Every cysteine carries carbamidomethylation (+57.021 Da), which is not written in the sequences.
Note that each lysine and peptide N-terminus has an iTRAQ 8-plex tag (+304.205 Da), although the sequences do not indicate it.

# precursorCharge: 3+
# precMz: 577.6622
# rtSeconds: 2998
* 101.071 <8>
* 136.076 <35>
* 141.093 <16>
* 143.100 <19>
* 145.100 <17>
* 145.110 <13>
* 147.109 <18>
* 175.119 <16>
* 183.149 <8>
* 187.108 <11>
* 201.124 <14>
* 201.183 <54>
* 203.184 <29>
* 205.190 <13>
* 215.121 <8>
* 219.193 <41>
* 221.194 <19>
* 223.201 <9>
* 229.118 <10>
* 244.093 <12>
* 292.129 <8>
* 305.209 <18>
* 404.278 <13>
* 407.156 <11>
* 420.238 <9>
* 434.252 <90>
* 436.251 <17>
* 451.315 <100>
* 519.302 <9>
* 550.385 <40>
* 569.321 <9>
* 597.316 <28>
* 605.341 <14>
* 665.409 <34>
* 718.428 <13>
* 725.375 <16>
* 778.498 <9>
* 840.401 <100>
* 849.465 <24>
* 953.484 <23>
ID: EYQDLLN[+0.9840]VK, 99%
Monoisotopic mass: 1729.9712 Da | Precursor error: -3.7 ppm | Share of listed intensity explained: 59% | Backbone bonds with an ion: 8 of 8 | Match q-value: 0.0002 | Order not shown by the fragments: none
Ion assignments: Imm-Q at 101.07, Imm-Y at 136.08, internal DL-28 at 201.12, internal DL at 229.12, internal QD at 244.09, internal YQ at 292.13, tag ion at 305.21, internal YQD at 407.16, b1 at 434.25, y1 at 451.32, y2 at 550.39, a2 at 569.32, b2 at 597.32, y3 at 665.41, b3 at 725.38, y4 at 778.50, b4 at 840.40, b5 at 953.48

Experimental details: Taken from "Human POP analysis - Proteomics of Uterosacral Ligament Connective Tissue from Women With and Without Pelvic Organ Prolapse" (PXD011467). The sample derives from Homo sapiens. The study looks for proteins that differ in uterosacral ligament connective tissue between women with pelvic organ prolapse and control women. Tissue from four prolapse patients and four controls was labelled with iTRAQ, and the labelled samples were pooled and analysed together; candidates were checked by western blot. Conditions of this sample: material: uterosacral ligament connective tissue. The protease here was trypsin. Instrument | Q Exactive.